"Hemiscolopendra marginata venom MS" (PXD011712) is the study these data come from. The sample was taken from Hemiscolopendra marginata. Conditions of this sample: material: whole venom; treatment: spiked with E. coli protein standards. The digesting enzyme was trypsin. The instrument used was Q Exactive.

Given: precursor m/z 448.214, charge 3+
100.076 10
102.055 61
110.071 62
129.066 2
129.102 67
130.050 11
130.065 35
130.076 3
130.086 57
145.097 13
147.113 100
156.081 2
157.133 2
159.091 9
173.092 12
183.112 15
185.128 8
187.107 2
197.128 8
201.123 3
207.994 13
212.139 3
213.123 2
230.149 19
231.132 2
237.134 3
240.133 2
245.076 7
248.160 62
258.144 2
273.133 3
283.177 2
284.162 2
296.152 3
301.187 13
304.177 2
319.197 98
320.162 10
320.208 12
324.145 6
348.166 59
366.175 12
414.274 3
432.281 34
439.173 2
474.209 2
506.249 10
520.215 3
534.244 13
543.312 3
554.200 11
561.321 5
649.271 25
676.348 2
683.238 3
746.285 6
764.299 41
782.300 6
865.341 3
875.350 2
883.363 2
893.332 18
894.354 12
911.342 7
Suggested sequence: EVHWDDEIATK
Est. probability: 99%
Mods: none
Chemical formula: C59H87N15O21
Monoisotopic mass: 1341.6201 Da
Protein: Cysteine-rich venom protein (A0A646QDZ6)
Protein positions: 66-76
Precursor neutral mass: 1341.620 Da
Marked peaks: 147.113 is y1; 248.160 is y2; 319.197 is y3; 432.281 is y4; 561.321 is y5; 676.348 is y6; 366.175 is b3; 782.300 is b6; 911.342 is b7; 129.102 is y1-18; 130.086 is y1-17; 230.149 is y2-18; 231.132 is y2-17; 301.187 is y3-18; 414.274 is y4-18; 543.312 is y5-18; 348.166 is b3-18; 534.244 is b4-18; 649.271 is b5-18; 764.299 is b6-18; 893.332 is b7-18; 102.055 is a1; 201.123 is a2; 145.097 is internal AT-28; 157.133 is internal IA-28; 173.092 is internal AT; 185.128 is internal IA; 237.134 is internal VH; 245.076 is internal DE; 324.145 is internal HW; 439.173 is internal HWD; 554.200 is internal HWDD; 110.071 is Imm-H; 159.091 is Imm-W